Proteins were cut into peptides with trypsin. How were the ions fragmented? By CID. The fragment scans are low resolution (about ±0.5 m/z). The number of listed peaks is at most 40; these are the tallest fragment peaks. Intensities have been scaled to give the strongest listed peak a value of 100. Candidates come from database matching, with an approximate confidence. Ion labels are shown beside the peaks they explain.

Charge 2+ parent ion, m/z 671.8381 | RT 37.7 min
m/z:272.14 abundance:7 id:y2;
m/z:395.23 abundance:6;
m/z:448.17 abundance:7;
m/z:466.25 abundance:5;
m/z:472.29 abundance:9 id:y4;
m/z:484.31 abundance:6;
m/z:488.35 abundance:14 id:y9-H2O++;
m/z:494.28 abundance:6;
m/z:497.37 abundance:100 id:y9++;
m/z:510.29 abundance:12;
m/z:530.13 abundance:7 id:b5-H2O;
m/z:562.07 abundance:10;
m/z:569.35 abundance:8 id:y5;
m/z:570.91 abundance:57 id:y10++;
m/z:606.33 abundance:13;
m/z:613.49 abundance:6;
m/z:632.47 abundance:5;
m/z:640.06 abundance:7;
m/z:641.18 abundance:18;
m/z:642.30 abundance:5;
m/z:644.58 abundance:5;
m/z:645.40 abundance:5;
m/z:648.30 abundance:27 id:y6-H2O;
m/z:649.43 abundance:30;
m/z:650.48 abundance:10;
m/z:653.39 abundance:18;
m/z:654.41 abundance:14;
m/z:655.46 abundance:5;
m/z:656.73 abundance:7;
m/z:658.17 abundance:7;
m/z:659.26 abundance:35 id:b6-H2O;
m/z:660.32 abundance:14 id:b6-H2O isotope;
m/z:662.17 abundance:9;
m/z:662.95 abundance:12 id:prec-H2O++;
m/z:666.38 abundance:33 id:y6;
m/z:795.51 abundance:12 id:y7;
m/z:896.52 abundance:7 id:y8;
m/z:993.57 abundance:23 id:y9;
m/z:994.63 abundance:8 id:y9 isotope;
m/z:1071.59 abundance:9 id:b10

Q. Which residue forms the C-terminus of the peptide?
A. Arginine (R)

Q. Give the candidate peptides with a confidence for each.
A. {"SDFPTEPPSLPR": "99%"}

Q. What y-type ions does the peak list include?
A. y2, y4, y5, y6, y7, y8, y9 and y10.

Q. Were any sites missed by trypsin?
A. The peptide contains none.

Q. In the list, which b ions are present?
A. b10.